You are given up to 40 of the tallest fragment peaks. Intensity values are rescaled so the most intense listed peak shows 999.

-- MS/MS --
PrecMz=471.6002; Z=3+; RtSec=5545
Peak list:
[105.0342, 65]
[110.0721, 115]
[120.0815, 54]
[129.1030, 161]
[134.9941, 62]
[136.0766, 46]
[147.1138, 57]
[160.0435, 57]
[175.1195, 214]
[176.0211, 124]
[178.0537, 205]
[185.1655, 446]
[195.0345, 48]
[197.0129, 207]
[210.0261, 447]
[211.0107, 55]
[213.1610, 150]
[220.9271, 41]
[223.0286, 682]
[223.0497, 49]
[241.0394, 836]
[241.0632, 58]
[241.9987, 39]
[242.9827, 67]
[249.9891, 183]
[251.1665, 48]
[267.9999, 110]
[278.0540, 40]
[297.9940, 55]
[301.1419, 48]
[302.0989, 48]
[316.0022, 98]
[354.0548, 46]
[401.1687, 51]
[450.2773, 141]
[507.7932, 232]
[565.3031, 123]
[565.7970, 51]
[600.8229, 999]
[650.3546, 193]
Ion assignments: y1 +R = 175.1195, y4²⁺ +AVR = 251.1665, y8²⁺ = 450.2773, y9²⁺ +D = 507.7932, y10²⁺ +D = 565.3031, y11²⁺ +A = 600.8229, y12²⁺ +V = 650.3546, b2 +LV = 213.1610, a2 = 185.1655, internal ADD = 302.0989, internal VADD = 401.1687
Likeliest peptide: LVADDVLADAVRR
P(correct): 99%
Mods: none; Calculated monoisotopic mass: 1411.7783 Da; Precursor error: +0.3 ppm; Cleavages seen: 7 of 12; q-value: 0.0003; Observed mass: 1411.779 Da; Residues the ladder does not order: V6-D9, A10-R12

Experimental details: Enzymatic digestion was performed using trypsin. Tandem mass spectra were obtained on Q Exactive.